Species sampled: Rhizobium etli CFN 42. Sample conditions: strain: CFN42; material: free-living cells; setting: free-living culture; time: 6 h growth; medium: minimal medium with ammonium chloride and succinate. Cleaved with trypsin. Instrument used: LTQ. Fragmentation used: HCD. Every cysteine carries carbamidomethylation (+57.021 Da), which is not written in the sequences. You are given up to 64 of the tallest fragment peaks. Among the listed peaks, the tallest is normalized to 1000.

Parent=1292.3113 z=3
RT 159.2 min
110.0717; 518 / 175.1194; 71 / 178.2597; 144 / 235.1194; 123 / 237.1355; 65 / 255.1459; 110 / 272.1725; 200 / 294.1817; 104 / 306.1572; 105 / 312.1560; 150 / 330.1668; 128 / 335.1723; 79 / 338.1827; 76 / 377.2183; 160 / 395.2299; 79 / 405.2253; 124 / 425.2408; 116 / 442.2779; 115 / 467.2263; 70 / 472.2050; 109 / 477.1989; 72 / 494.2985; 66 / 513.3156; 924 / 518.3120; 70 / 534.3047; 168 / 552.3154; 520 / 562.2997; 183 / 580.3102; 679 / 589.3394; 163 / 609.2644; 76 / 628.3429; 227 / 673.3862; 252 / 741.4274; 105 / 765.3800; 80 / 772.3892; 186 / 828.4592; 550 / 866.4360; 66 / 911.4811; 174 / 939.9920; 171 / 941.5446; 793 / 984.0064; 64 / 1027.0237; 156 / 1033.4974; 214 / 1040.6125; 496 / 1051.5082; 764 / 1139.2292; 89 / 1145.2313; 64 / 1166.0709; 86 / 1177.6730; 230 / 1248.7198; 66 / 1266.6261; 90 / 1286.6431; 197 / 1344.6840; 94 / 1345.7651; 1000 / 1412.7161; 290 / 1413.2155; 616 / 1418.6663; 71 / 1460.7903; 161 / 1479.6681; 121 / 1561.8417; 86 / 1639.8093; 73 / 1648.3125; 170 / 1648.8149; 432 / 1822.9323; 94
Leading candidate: EISLHPTSGEPPVTVYDSSGPYTDPAHVISIDAGLPR (prob. 99%)
Precursor mass error: +1.5 ppm; Intensity explained: 88%; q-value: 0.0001; From protein: Phosphomethylpyrimidine synthase (thiC, Q2K206); Species: Rhizobium etli; Order not shown by the fragments: E1-S3, L4-H5, P6-E10, P11-V13, T14-V15, Y16-D17, P21-Y22, G34-L35
Fragment matches: 1345.7651 y13; 513.3156 y5; 941.5446 y9; 1051.5082 b10; 580.3102 b5; 1413.2155 y27^2+ isotope; 828.4592 y8; 552.3154 a5; 110.0717 imm(H); 1040.6125 y10; 1648.8149 y32^2+ isotope; 1412.7161 y27^2+; 673.3862 y13^2+; 1177.6730 y11; 628.3429 y6; 1033.4974 b10-18; 272.1725 y2; 1286.6431 precursor-17^3+; 562.2997 b5-18; 911.4811 y17^2+; 939.9920 y18^2+; 1648.3125 y32^2+; 589.3394 y11^2+; 1460.7903 y14; 1027.0237 y20^2+; 312.1560 b3-18; 330.1668 b3; 405.2253 int. PAHV; 235.1194 int. HP; 425.2408 b4-18; 442.2779 y4; 255.1459 y2-17; 472.2050 int. PTSGE; 306.1572 int. PAH; 741.4274 y7; 294.1817 int. PPV; 1344.6840 b13; 1166.0709 y22^2+; 1561.8417 y15; 395.2299 int. PPVT; 338.1827 int. SLH; 1639.8093 y32-17^2+; 477.1989 int. PYTD; 175.1194 y1; 518.3120 int. PAHVI; 494.2985 int. PPVTV; 1248.7198 y12; 237.1355 int. HV